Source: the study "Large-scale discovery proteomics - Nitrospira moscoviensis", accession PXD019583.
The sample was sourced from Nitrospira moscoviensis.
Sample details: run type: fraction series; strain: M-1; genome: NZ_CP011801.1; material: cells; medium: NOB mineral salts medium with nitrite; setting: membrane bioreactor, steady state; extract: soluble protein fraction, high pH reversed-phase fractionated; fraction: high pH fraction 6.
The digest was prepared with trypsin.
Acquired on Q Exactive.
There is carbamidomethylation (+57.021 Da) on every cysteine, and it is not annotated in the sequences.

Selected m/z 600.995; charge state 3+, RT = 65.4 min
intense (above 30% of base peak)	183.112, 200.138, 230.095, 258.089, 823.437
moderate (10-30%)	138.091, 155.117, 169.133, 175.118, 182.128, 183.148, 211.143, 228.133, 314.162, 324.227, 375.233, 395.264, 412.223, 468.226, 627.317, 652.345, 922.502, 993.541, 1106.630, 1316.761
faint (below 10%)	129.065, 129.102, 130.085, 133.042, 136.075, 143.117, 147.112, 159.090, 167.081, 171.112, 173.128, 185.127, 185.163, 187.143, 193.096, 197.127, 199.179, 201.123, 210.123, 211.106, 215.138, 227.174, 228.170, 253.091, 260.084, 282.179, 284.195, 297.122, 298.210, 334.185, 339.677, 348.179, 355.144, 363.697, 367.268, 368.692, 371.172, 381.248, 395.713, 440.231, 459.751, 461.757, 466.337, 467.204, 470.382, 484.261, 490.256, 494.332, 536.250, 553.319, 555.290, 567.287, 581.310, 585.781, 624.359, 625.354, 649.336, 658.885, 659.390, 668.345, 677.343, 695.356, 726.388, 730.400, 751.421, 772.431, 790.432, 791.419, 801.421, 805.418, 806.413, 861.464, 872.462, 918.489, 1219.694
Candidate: QVPCPLLAVPVHDSLR
Match probability: 99%
Modified residues: only the fixed ones
Share of listed intensity explained: 83%
Bonds covered: 11 of 15
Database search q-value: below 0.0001
Species: Nitrospira moscoviensis
Neutral mass: 1799.963 Da
Residues the ladder does not order: Q1-V2, P3-C4, P5-L6, S14-L15
Fragment annotation:
175.118: y(1) +R
375.233: y(3) +SL
490.256: y(4) +D
627.317: y(5) +H
314.162: y(5)^2
726.388: y(6) +V
363.697: y(6)^2
823.437: y(7) +P
412.223: y(7)^2
922.502: y(8) +V
461.757: y(8)^2
993.541: y(9) +A
1106.630: y(10) +L
1316.761: y(12) +PL
658.885: y(12)^2
228.133: b(2) +QV
695.356: b(6)
805.418: y(7)-H2O
806.413: y(7)-NH3
210.123: b(2)-H2O
211.106: b(2)-NH3
467.204: b(4)-H2O
677.343: b(6)-H2O
790.432: b(7)-H2O
861.464: b(8)-H2O
200.138: a(2)
143.117: internal AV-CO
169.133: internal VP-CO
171.112: internal AV
173.128: internal SL-CO
183.112: internal SL-H2O
183.148: internal PL-CO
185.127: internal LA
197.127: internal VP
199.179: internal LL-CO
201.123: internal SL
211.143: internal PL
227.174: internal LL
230.095: internal PC-CO
253.091: internal HD
258.089: internal PC
284.195: internal LAV
298.210: internal LLA
324.227: internal PLL
334.185: internal PVH
355.144: internal PCP
371.172: internal CPL
381.248: internal LAVP
395.264: internal PLLA
468.226: internal PCPL
494.332: internal PLLAV
581.310: internal PCPLL
652.345: internal PCPLLA
133.042: imm. C(cam)
659.390: y(12)^2 13C